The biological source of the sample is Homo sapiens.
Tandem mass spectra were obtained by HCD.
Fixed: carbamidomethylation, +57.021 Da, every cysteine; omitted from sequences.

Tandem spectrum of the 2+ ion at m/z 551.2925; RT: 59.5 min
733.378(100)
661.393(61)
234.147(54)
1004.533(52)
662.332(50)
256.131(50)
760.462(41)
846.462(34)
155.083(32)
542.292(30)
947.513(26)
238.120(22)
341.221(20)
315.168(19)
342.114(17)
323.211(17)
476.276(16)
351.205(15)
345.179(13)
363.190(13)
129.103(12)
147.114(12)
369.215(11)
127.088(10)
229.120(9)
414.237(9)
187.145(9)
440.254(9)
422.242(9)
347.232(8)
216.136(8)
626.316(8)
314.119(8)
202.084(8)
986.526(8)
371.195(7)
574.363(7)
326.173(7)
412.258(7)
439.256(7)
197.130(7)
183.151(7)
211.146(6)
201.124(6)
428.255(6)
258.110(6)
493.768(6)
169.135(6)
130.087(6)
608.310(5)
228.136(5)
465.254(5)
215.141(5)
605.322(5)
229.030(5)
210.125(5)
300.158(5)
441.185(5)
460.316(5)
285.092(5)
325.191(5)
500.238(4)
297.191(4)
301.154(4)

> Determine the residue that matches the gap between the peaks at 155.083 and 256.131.
Observed difference: 101.048. Matching residue: threonine (T). Residue mass: 101.048.

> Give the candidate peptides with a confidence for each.
1. PGTIAGEIESK | firm, 99%

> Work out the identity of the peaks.
a2 (127.088), y1-H2O (129.103), y1-NH3 (130.087), y1 (147.114), b2 (155.083), internal TI-CO (187.145), internal TI-H2O (197.130), internal TI (215.141), y2-H2O (216.136), a3 (228.136), y2 (234.147), b3-H2O (238.120), b3 (256.131), internal AGE (258.110), internal GEI (300.158), a4 (341.221), y3-H2O (345.179), b4-H2O (351.205), y3 (363.190), b4 (369.215), internal IAGE (371.195), a5 (412.258), b5-H2O (422.242), b5 (440.254), y9-H2O++ (465.254), y4 (476.276), y10-H2O++ (493.768), parent-H2O++ (542.292), y5 (605.322), b7-H2O (608.310), b7 (626.316), y7 (733.378), y8 (846.462), y9 (947.513), y10-H2O (986.526), y10 (1004.533)

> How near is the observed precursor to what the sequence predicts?
Error in ppm: -0.8 (calculated m/z 551.2930).

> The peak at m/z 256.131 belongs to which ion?
The peak at m/z 256.131 comes from b3, that is, the first 3 residues (PGT), charge 1+.